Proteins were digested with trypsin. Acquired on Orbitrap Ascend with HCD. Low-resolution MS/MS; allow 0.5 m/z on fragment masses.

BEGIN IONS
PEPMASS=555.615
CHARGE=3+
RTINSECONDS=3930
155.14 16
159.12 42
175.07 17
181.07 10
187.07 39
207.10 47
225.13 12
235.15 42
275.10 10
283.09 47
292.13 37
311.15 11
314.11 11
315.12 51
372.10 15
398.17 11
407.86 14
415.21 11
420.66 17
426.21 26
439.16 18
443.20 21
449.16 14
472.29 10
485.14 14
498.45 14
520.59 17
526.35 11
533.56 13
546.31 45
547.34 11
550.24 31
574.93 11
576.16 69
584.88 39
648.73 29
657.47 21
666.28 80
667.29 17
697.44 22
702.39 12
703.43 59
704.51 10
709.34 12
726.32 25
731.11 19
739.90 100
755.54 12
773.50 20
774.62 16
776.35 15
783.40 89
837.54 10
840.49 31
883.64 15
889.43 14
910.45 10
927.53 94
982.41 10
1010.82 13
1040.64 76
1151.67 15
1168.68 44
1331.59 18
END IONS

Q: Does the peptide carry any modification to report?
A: Reportable modification: yes; carbamidomethylation on C12 and a heavy SILAC label on K13.

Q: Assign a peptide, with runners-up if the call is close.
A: VSFYQLSHFLQC[Carbamidomethyl]K[Label:13C(6)15N(2)] (confident, 99%)

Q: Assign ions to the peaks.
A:
739.90,y11++
927.53,y7
783.40,y12++
666.28,y10++
1040.64,y8
703.43,y5
315.12,y2
546.31,b9-H2O++
1168.68,y9
159.12,a2
584.88,y9++
187.07,b2
840.49,y6
426.21,y3-NH3
657.47,y10-H2O++
443.20,y3
731.11,y11-H2O++
1331.59,y10
420.66,y6++
155.14,y1
1151.67,y9-NH3
704.51,y5 isotope
910.45,y7-NH3

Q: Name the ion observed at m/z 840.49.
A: Assignment for m/z 840.49: y6, i.e. the last 6 residues (HFLQCK), charge 1+.